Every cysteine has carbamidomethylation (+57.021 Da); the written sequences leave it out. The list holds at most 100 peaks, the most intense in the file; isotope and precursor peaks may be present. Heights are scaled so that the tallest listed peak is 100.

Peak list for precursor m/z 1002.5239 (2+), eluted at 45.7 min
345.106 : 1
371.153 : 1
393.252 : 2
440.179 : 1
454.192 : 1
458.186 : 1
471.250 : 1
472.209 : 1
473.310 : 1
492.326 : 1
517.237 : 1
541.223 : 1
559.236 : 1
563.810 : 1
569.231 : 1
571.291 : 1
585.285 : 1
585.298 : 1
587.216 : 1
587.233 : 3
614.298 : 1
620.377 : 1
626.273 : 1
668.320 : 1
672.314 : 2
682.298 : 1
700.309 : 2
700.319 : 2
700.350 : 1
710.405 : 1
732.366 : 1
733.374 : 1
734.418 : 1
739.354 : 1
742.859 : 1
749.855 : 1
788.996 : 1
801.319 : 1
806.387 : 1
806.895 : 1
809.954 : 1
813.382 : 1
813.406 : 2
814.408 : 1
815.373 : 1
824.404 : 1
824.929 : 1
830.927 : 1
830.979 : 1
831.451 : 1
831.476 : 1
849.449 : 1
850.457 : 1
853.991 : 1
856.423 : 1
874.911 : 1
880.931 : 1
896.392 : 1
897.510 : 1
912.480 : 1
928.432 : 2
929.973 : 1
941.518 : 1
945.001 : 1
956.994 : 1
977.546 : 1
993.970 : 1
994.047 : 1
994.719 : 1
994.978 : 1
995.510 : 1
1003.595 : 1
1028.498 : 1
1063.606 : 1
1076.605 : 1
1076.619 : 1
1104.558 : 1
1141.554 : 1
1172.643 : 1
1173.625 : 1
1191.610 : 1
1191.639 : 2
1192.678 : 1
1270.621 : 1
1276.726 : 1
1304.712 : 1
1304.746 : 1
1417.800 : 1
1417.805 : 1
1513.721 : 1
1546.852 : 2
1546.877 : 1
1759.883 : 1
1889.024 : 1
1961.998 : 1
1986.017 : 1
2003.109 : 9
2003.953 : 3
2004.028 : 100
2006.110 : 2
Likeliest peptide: DGGDIELIDVKDNQVFVK
Probability correct: 0.90
Molecular formula: C88H142N22O31
Calculated mass: 2003.0211 Da
Precursor mass error: +6.0 ppm
Cleavages seen: 13 of 17
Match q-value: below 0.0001
Protein match: NifU family protein (D1631_07335, A0A3M7TFJ0)
Residues: 28-45
Organism: Chryseobacterium nematophagum
Order not fixed by the main ion series: G2-D4, F16-K18
Fragment annotation:
  345.106 b4
  393.252 y3
  440.179 b5-H2O
  458.186 b5
  492.326 y4
  559.236 a6
  569.231 b6-H2O
  587.233 b6
  620.377 y5
  682.298 b7-H2O
  700.319 b7
  734.418 y6
  806.387 b15^2+
  806.895 b15^2+ isotope
  813.406 b8
  814.408 b8 isotope
  831.451 y7-H2O
  849.449 y7
  928.432 b9
  945.001 y17^2+
  977.546 y8
  1076.619 y9
  1173.625 y10-H2O
  1191.639 y10
  1270.621 b12
  1304.712 y11
  1417.800 y12
  1546.852 y13
  1889.024 y17
  2004.028 precursor

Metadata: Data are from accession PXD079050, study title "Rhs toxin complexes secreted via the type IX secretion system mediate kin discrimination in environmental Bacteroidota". The sample is from Chryseobacterium nematophagum. Conditions of this sample: material: culture supernatant (secreted proteins); time: overnight culture; extract: TCA precipitation. Digested with trypsin. Instrument used: timsTOF HT.